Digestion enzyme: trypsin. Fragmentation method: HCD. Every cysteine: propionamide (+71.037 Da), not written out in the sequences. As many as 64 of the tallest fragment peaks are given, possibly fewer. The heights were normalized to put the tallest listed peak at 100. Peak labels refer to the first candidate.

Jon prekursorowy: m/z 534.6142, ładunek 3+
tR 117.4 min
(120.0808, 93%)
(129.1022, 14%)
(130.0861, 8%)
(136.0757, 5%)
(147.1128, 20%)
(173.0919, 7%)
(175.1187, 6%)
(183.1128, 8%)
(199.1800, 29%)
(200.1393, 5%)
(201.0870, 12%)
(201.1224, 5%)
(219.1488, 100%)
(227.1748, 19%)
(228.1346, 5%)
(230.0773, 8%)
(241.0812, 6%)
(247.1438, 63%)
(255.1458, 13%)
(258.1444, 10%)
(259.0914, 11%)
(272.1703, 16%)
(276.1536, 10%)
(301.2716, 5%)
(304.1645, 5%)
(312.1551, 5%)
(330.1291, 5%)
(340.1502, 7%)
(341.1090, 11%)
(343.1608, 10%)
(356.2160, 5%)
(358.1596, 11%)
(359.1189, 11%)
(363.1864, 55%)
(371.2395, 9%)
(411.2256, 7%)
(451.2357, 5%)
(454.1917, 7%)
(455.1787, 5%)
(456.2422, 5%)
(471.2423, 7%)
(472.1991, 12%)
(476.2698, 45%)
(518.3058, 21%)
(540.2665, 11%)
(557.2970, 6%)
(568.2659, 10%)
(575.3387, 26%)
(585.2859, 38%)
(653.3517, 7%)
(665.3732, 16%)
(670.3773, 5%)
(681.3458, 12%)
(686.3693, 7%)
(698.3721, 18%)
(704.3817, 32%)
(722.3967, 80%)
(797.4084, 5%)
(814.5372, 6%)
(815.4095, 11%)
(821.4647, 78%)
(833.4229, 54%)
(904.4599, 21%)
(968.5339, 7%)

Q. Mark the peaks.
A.
  147.1128 y1
  276.1536 y2
  363.1864 y3
  476.2698 y4
  575.3387 y5
  704.3817 y6
  833.4229 y7
  904.4599 y8
  227.1748 b2
  356.2160 b3
  471.2423 b4
  585.2859 b5
  698.3721 b6
  129.1022 y1-H2O
  130.0861 y1-NH3
  258.1444 y2-H2O
  173.0919 y3-H2O^2
  686.3693 y6-H2O
  815.4095 y7-H2O
  557.2970 y10-H2O^2
  568.2659 b5-NH3
  681.3458 b6-NH3
  199.1800 a2
  670.3773 a6
  330.1291 internal AEE
  340.1502 internal LED-H2O
  341.1090 internal EDN-H2O
  343.1608 internal DNL
  358.1596 internal LED
  359.1189 internal EDN
  472.1991 internal LEDN

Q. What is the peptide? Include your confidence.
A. LLEDNLAEEVLSEK 99%
Apparently also in the isolation window: VFVGFFVPR (2+), giving y1 175.1187, b2 247.1438, y2 272.1703, y3 371.2395, y4 518.3058, y5 665.3732, y6 722.3967, y7 821.4647, y8 968.5339